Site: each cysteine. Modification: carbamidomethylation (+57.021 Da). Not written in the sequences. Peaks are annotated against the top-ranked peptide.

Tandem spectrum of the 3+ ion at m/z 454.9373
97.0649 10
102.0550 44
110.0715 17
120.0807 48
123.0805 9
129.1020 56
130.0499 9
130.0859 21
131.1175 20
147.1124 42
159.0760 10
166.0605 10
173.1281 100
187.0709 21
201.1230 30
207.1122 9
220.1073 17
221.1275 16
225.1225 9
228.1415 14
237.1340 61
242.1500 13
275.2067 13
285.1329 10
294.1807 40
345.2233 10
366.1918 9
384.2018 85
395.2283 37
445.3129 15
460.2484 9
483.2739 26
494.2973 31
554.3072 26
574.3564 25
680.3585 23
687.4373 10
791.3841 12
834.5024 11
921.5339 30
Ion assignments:
- y1, 147.1124
- y2, 275.2067
- y4, 445.3129
- y5, 574.3564
- y6, 687.4373
- y7, 834.5024
- y8, 921.5339
- b2, 201.1230
- y1-H2O, 129.1020
- y1-NH3, 130.0859
- a2, 173.1281
- immonium E, 102.0550
- immonium F, 120.0807
Peptide: SLLQSFIEGIKK
Estimated probability: 99%
Precursor mass error: -1.3 ppm
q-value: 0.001
From protein: Alkylglycerone-phosphate synthase (MEDL_44639, A0A8S3TNK3)
Protein positions: 398-409
Species: Mytilus edulis
Observed mass: 1361.790 Da

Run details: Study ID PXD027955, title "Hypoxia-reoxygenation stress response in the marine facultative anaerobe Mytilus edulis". Source species: Mytilus edulis. The enzyme used for digestion was trypsin. Instrument of acquisition: Q Exactive.